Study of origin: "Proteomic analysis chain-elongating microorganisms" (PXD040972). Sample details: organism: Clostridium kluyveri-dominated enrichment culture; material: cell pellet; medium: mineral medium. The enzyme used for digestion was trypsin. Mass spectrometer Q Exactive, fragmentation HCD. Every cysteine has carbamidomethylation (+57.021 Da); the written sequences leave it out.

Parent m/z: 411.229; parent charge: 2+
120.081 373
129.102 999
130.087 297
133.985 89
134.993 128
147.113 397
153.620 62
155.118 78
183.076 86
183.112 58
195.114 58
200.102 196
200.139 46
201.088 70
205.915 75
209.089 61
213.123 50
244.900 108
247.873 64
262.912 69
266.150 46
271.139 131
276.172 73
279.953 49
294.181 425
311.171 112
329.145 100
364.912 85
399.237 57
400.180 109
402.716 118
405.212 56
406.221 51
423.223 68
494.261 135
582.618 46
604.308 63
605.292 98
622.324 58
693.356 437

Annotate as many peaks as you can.
147.113	y1
294.181	y2
423.223	y3
494.261	y4
622.324	y5
693.356	y6
200.139	b2
399.237	b4
129.102	y1-H2O
130.087	y1-NH3
276.172	y2-H2O
405.212	y3-H2O
604.308	y5-H2O
605.292	y5-NH3
183.112	b2-NH3
311.171	b3-NH3
402.716	precursor-NH3^2+
183.076	AE-H2O internal
200.102	AQ internal
201.088	AE internal
271.139	AQA internal
329.145	QAE internal
400.180	AQAE internal
120.081	F immonium

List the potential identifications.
{"KAQAEFK": "99%"}

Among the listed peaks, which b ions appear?
b2 and b4.

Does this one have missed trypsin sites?
The peptide has 1, after K1.